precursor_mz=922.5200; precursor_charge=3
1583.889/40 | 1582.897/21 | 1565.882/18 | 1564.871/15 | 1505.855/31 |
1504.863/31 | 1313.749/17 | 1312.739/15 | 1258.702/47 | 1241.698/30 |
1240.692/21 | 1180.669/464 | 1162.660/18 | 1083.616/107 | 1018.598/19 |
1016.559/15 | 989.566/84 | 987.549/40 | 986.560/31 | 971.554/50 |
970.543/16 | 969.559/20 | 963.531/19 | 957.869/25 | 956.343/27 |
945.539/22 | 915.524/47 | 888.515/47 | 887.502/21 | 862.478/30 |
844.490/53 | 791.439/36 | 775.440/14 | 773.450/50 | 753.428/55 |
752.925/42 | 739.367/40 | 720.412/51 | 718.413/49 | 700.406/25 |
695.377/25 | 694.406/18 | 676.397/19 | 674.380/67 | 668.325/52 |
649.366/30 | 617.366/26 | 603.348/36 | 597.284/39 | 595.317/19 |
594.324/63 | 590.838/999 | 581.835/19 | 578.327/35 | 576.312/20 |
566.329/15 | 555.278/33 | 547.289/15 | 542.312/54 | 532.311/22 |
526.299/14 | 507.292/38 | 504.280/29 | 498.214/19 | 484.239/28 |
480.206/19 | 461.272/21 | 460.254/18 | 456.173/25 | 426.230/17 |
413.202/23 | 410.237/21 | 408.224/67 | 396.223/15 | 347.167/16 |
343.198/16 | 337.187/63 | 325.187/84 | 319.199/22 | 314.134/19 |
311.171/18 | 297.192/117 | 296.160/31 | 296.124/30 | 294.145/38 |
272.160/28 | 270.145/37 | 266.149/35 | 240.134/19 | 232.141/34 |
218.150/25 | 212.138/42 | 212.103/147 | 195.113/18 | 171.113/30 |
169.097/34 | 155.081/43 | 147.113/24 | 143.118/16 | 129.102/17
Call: [+42.0106]-VTPPMPLLTPATPGGLPPAAAVAAAAATAK
How sure: probable
PTMs: acetylation on the N-terminus | Matched intensity: 62% | Backbone bonds with an ion: 16 of 29 | From protein: Poly(U)-binding-splicing factor PUF60 (PUF60, Q9UHX1) | Residues: 303-332
Fragment assignments:
y14++	590.84
y14	1180.67
int. PGG	212.10
y13	1083.62
int. PGGL	325.19
y8	674.38
int. PPAAA	408.22
int. PPAA	337.19
y18++ isotope	753.43
y13++	542.31
y10	844.49
y9	773.45
y11	915.52
int. PG	155.08
y18++	752.93
int. PPAAAV	507.29
int. TPA	270.15
y7	603.35
int. PPA	266.15
int. PA	169.10
y18 isotope	1505.86
int. TPP	296.16
y12	986.56
y18	1504.86
int. GL	171.11
y2	218.15
y1	147.11
y3	319.20
y6	532.31
y5	461.27
int. PAAAV	410.24
y21++	887.50
int. PAA	240.13
y14-H2O++	581.84
int. PAAA	311.17
y14-H2O	1162.66
int. PP	195.11
y1-H2O	129.10
int. GL-CO	143.12
y29++	1312.74

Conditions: The sample material stems from Homo sapiens. Frag. method: HCD.